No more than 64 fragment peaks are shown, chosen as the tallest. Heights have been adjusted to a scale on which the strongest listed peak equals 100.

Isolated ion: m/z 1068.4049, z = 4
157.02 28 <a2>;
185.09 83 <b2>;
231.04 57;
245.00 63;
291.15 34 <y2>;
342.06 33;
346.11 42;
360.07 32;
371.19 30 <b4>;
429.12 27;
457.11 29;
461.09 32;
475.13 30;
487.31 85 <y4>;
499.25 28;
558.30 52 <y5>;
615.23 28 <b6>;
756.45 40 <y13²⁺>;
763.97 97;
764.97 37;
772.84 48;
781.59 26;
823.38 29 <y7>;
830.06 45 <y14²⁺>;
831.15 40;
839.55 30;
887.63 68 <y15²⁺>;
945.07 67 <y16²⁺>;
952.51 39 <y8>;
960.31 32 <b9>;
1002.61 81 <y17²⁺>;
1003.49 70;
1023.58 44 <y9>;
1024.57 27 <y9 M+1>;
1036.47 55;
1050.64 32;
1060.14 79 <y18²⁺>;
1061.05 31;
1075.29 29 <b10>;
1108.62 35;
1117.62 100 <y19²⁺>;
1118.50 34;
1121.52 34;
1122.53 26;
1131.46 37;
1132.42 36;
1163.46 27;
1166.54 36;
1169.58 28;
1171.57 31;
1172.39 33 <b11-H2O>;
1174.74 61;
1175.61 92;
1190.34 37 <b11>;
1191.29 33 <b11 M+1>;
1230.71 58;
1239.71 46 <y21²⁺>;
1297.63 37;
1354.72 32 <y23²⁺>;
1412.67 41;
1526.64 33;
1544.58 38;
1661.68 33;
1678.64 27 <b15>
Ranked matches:
1. LAADEDDDDDDEEDDDEDDDDDDFDDEEAEEK[Label:13C(6)15N(2)]APVK[Label:13C(6)15N(2)]K[Label:13C(6)15N(2)], firm
Modified residues: a heavy SILAC label on K32, a heavy SILAC label on K36 and a heavy SILAC label on K37
Elemental formula: C149[13C]18H240N34[15N]6O90
Matched intensity: 44%
Bond coverage: 22 of 36
Protein: Nucleophosmin (NPM1, P06748)
Protein positions: 158-194
Observed mass: 4269.590 Da
Residues the ladder does not order: L1-A2, A3-D4, E5-D6, E12-D14, E17-D18, D25-E28, E31-K32, P34-V35

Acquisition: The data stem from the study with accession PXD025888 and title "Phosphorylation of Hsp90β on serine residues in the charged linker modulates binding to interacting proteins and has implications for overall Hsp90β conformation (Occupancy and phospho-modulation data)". Source species: Homo sapiens. Instrument used: Orbitrap Fusion. Fragment m/z values are accurate only to about 0.5.